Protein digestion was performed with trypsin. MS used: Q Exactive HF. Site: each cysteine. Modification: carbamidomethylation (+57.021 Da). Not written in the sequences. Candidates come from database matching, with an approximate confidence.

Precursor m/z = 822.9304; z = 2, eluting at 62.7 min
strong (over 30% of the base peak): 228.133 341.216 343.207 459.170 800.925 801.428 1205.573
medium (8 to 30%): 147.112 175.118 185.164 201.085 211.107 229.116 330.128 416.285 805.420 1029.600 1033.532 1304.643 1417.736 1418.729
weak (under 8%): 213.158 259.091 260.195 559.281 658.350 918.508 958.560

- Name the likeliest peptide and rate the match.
  VQLVGDDLFVTN(deam)PAR (98%)

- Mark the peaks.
  175.118 -> y1 | 185.164 -> LV-CO internal | 211.107 -> b2-NH3 | 213.158 -> LV internal | 228.133 -> b2 | 229.116 -> DL internal | 341.216 -> b3 | 343.207 -> y3 | 559.281 -> y5 | 658.350 -> y6 | 805.420 -> y7 | 918.508 -> y8 | 1033.532 -> y9 | 1205.573 -> y11 | 1304.643 -> y12 | 1417.736 -> y13 | 1418.729 -> y13 M+1